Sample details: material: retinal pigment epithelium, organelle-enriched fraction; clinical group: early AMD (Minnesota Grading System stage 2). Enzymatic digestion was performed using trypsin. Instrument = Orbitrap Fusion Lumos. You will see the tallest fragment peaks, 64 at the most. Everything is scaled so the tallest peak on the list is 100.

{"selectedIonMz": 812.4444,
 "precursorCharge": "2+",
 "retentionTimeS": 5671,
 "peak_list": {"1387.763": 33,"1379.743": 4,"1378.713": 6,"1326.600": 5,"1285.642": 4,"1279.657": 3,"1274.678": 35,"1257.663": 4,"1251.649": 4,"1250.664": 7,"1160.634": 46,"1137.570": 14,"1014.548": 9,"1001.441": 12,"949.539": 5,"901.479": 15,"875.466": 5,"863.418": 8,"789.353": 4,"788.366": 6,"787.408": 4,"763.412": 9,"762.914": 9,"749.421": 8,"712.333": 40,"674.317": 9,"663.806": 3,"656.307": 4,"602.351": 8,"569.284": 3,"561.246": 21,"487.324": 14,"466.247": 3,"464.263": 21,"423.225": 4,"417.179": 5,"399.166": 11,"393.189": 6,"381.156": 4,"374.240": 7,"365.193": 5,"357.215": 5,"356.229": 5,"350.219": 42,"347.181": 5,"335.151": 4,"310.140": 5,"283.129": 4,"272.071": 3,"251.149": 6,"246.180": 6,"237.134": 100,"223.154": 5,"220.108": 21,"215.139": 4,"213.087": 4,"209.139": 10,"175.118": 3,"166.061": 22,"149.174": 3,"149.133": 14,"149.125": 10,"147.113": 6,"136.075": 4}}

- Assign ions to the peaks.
  - y1 +K, 147.113
- y2 +V, 246.180
- y3 +Q, 374.240
- y4 +I, 487.324
- y5 +D, 602.351
- y6 +F, 749.421
- y8 +SL, 949.539
- y10 +PN, 1160.634
- y11 +N, 1274.678
- y12 +I, 1387.763
- y13^2 +H, 762.914
- b2 +VH, 237.134
- b3 +I, 350.219
- b4 +N, 464.263
- b8, 875.466
- b10 +FD, 1137.570
- b10^2, 569.284
- b11 +I, 1250.664
- b12 +Q, 1378.713
- y3-H2O, 356.229
- y3-NH3, 357.215
- a2, 209.139
- HI-CO internal, 223.154
- HI internal, 251.149
- HIN internal, 365.193
- PNSLFD internal, 674.317
- y13^2 M+1, 763.412

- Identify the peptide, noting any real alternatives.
  - VHINPNSLFDIQVK - 0.99

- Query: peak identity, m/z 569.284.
  m/z 569.284 = b10^2; the first 10 residues (VHINPNSLFD), charge 2+.

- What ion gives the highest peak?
  m/z 237.134 represents b2, namely the first 2 residues (VH), charge 1+.

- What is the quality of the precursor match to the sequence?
  We calculate m/z 812.4463, so the error is -2.3 ppm.